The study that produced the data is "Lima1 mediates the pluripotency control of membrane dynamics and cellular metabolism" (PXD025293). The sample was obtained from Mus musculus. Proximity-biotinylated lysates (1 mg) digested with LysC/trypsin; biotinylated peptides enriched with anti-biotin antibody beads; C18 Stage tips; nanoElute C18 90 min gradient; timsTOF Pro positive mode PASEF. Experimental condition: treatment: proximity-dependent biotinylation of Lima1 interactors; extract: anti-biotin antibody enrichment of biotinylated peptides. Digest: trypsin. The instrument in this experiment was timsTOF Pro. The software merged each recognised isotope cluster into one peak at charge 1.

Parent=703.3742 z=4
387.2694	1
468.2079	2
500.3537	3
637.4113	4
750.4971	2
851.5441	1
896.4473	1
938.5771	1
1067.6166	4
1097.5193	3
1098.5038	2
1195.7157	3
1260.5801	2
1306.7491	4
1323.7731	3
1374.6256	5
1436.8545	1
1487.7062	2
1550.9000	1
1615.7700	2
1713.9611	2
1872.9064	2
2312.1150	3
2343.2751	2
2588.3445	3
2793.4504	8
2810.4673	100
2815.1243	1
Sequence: QLEDGRTLS[-18.0106]DYNIQKESTLHLVLR - 40%; alternatively QLEDGRTLSD[-18.0106]YNIQKESTLHLVLR - 25%; alternatively QLED[-18.0106]GRTLSDYNIQKESTLHLVLR - 10%; alternatively QLEDGRT[-18.0106]LSDYNIQKESTLHLVLR - 10%
Measured neutral mass: 2809.468 Da
Peak labels, taking the likeliest candidate: 387.2694 y3 | 500.3537 y4 | 637.4113 y5 | 750.4971 y6 | 851.5441 y7 | 938.5771 y8 | 1067.6166 y9 | 1195.7157 y10 | 1323.7731 y11 | 1436.8545 y12 | 1550.9000 y13 | 1713.9611 y14 | 1097.5193 b10 | 1260.5801 b11 | 1374.6256 b12 | 1487.7062 b13 | 1615.7700 b14 | 1872.9064 b16 | 1306.7491 y11-NH3 | 468.2079 b4-H2O | 896.4473 b8-NH3 | 2810.4673 precursor